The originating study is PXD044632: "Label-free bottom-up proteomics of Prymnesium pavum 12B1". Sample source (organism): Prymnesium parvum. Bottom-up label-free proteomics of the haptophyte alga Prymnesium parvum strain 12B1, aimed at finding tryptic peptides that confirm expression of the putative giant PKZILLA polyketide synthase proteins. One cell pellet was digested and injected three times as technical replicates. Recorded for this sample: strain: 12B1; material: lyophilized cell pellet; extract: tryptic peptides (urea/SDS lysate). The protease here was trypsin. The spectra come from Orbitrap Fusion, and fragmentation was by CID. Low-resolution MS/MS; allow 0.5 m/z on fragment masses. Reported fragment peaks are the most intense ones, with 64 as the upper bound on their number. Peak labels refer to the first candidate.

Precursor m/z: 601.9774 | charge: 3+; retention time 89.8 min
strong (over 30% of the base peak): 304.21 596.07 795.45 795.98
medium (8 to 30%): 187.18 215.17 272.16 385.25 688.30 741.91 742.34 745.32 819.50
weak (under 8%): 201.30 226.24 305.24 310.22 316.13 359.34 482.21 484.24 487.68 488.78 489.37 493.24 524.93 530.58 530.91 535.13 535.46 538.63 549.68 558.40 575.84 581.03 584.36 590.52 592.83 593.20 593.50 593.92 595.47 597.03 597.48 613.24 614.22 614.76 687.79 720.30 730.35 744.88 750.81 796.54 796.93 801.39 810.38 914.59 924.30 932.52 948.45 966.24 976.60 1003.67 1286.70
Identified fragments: y2 +ER (304.21), y5 +PPD (613.24), y8(2+) +FPK (493.24), y11(2+) +FEL (687.79), y12(2+) +N (745.32), y13(2+) +T (795.45), b2 +TL (215.17), b3 +T (316.13), b7 (819.50), b13-H2O(2+) (741.91), a2 (187.18), prec-H2O(3+) (596.07)
Peptide candidates: {"TLTNFELFPKPPDER": "very high"}
Precursor mass error: -5.5 ppm | Precursor neutral mass: 1802.910 Da | Residues whose order the peaks leave open: T1-L2, F5-L7, F8-K10, P11-D13, E14-R15